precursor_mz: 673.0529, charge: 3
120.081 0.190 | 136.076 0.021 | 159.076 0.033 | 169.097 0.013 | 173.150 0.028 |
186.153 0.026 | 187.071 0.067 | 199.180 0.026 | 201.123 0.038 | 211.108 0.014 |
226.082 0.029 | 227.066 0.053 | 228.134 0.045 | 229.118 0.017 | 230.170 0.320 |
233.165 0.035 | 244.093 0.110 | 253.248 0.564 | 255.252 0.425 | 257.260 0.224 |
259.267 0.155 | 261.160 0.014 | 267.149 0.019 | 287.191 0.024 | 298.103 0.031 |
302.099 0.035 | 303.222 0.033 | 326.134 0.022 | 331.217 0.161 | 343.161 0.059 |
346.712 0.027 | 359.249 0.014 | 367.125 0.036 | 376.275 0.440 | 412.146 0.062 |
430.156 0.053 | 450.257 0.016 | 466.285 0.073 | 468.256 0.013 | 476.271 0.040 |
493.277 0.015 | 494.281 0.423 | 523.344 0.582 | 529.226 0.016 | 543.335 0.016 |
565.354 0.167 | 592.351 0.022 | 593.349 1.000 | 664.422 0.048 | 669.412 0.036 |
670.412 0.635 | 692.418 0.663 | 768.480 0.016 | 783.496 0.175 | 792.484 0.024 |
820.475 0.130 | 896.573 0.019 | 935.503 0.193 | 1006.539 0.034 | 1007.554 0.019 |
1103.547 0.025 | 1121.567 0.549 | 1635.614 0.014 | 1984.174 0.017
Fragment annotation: 376.275 is y1 +K[+229.1629], 523.344 is y2 +F, 670.412 is y3 +F, 783.496 is y4 +I, 896.573 is y5 +I, 331.217 is b1 +[+229.1629]-T, 494.281 is b2 +Y, 593.349 is b3 +V, 692.418 is b4 +V, 820.475 is b5 +Q, 935.503 is b6 +D, 1006.539 is b7 +A, 1121.567 is b8 +D, 359.249 is y1-17, 476.271 is b2-18, 1103.547 is b8-18, 303.222 is a1, 466.285 is a2, 565.354 is a3, 664.422 is a4, 792.484 is a5, 159.076 is internal DA-28, 187.071 is internal DA, 201.123 is internal DI-28, 228.134 is internal VQ, 229.118 is internal DI, 233.165 is internal IF-28, 244.093 is internal QD, 261.160 is internal IF, 302.099 is internal DAD, 343.161 is internal VQD, 430.156 is internal QDAD, 120.081 is imm. F, 136.076 is imm. Y, 230.170 is intact tag
Best candidate: [+229.1629]-TYVVQDADIIFFK[+229.1629]
Assignment confidence: 0.99
Alternatives: nothing close
Chemical formula: C91[13C]8H151N17[15N]2O25; Explained intensity: 77%; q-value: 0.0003; Source protein: Obg-like ATPase 1 (KIW84_014590, A0A9D5BN33); Location: 373-385; Measured neutral mass: 2016.137 Da

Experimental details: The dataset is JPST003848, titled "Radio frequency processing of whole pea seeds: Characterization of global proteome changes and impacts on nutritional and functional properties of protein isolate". The sample is from Lathyrus oleraceus subsp. oleraceus. The protein sample was treated with trypsin for digestion. Recorded on Q Exactive.